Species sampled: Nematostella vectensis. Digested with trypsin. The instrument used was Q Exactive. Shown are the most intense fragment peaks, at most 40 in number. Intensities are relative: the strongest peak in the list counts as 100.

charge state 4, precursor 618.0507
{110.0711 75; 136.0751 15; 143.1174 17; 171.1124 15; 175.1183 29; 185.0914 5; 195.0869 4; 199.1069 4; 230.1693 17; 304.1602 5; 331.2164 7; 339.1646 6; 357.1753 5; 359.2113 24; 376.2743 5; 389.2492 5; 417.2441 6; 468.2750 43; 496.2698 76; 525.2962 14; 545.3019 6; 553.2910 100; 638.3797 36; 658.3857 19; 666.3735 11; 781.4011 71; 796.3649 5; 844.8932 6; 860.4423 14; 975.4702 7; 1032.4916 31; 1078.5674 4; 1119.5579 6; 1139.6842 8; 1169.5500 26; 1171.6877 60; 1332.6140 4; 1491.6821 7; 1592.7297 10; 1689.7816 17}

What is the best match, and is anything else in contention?
[TMT6plex]-EHGIDPTGTYHGDSDLQLER
Posterior probability: 0.99

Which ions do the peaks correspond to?
110.0711 H immonium
136.0751 Y immonium
143.1174 GI-CO internal
171.1124 GI internal
175.1183 y1
195.0869 HG internal
199.1069 PT internal
230.1693 intact tag
304.1602 y2
331.2164 a1
357.1753 DLQ internal
359.2113 b1
417.2441 y3
468.2750 a2
496.2698 b2
525.2962 a3
545.3019 y4
553.2910 b3
638.3797 a4
658.3857 y5
666.3735 b4
781.4011 b5
796.3649 y14 2+
844.8932 y15 2+
860.4423 y7
975.4702 y8
1032.4916 y9
1119.5579 b9-H2O
1169.5500 y10
1332.6140 y11